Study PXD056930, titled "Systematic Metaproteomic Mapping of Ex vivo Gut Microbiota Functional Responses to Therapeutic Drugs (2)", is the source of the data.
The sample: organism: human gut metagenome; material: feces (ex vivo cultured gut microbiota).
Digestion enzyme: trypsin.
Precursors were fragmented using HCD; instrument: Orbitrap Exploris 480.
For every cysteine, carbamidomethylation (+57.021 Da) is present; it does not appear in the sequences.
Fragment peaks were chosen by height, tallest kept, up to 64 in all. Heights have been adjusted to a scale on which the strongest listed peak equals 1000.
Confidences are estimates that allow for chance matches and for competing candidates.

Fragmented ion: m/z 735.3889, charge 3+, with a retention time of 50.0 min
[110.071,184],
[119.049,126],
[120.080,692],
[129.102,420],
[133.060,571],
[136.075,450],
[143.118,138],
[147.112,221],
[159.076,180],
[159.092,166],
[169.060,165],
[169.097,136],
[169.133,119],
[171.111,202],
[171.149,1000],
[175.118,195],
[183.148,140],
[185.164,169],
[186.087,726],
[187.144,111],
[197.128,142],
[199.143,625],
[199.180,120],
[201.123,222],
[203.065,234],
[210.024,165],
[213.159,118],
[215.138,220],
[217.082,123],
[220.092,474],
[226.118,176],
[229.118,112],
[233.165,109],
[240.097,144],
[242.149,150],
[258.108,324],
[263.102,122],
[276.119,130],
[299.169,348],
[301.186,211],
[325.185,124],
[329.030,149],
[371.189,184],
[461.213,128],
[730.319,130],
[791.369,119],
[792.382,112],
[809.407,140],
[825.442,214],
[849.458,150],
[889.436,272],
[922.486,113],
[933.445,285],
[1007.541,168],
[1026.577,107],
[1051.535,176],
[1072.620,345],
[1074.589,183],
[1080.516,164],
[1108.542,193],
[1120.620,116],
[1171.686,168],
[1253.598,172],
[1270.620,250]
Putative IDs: no peptide assigned
Neutral mass: 2203.145 Da